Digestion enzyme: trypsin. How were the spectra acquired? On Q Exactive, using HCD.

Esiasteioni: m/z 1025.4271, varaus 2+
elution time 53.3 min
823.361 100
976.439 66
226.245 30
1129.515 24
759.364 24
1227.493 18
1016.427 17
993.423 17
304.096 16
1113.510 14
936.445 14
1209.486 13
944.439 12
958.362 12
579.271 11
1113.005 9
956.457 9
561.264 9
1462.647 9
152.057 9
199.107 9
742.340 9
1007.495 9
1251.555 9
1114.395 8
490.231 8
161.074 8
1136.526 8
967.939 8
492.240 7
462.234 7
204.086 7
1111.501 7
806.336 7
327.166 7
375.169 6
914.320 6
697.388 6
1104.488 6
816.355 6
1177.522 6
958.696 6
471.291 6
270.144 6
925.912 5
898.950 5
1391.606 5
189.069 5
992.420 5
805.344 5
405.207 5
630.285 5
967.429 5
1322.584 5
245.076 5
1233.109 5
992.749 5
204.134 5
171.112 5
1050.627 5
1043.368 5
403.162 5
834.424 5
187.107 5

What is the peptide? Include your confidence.
TPAGYAS(ph)ADEALPM(ox)SSSNGK - 0.99

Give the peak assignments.
171.112 = a_2 | 187.107 = y_2-NH3 | 199.107 = b_2 | 204.134 = y_2 | 245.076 = DE internal | 270.144 = b_3 | 327.166 = b_4 | 405.207 = y_4 | 462.234 = a_5 | 490.231 = b_5 | 492.240 = y_5 | 561.264 = b_6 | 579.271 = y_6 | 630.285 = b_7-H3PO4 | 759.364 = y_8-CH4SO | 805.344 = y_8-H2O | 806.336 = y_8-NH3 | 816.355 = b_9-H3PO4 | 823.361 = y_8 | 914.320 = b_9 | 925.912 = y_19-H3PO4 2+ | 936.445 = y_9 | 976.439 = p-H3PO4 2+ | 993.423 = p-CH4SO 2+ | 1007.495 = y_10 | 1016.427 = p-H2O 2+ | 1043.368 = b_10 | 1114.395 = b_11 | 1129.515 = b_12-H3PO4 | 1136.526 = y_11 | 1209.486 = b_12-H2O | 1227.493 = b_12 | 1251.555 = y_12 | 1322.584 = y_13 | 1391.606 = y_14-H3PO4 | 1462.647 = y_15-H3PO4

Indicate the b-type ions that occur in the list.
b2, b3, b4, b5, b6, b9, b10, b11 and b12.

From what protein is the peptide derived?
(thale cress) hypothetical protein (At1g74840, A0A7G2E617), residues 70 to 89; it is shared, with other genes numbering 1.

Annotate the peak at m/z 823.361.
That peak, m/z 823.361, is y_8: the last 8 residues (PMSSSNGK), charge 1+.